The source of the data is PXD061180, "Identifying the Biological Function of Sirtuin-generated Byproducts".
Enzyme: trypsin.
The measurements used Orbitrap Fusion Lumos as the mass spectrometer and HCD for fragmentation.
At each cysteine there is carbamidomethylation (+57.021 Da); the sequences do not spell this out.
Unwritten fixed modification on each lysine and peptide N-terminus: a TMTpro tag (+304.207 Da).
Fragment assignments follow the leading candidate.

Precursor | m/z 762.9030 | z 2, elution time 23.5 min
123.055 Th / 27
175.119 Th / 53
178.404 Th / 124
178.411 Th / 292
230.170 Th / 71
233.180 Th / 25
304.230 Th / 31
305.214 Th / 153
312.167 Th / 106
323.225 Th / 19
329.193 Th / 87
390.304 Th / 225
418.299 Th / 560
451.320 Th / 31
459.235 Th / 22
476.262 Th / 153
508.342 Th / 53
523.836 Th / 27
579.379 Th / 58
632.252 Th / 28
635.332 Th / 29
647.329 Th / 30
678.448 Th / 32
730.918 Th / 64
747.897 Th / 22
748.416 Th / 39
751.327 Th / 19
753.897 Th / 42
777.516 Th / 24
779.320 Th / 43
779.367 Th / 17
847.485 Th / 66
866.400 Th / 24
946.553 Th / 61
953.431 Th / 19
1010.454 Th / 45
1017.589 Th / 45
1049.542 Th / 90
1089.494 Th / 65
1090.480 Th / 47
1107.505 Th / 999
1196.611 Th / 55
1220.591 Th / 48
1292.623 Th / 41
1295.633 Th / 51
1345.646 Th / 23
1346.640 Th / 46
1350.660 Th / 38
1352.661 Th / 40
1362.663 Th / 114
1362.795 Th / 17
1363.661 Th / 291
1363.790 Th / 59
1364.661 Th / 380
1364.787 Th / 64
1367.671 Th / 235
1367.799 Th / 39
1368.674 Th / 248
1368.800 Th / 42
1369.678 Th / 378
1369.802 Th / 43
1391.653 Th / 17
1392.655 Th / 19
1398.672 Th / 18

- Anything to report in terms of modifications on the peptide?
  No, none.

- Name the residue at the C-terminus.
  The residue is arginine (R).

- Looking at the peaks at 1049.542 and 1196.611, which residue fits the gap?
  Delta = 147.069; match: phenylalanine (F) (residue mass 147.068).

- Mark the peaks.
  y1 +R: 175.119
y3 +PG: 329.193
y4 +F: 476.262
y7 +SSE: 779.367
y8 +S: 866.400
y9 +S: 953.431
y10 +G: 1010.454
y11 +P: 1107.505
b1 +L: 418.299
b8: 1049.542
b9 +F: 1196.611
y3-NH3: 312.167
y4-NH3: 459.235
y11-H2O: 1089.494
y11-NH3: 1090.480
a1: 390.304
p-H2O^2: 753.897
whole tag: 305.214

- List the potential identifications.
  LPGSSSSEFPGR (prob. 99%)

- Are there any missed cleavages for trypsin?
  Missed cleavages: none.

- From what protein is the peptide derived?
  Protein-glucosylgalactosylhydroxylysine glucosidase (PGGHG, Q32M88), residues 693 to 704.

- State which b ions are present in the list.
  b1, b8 and b9.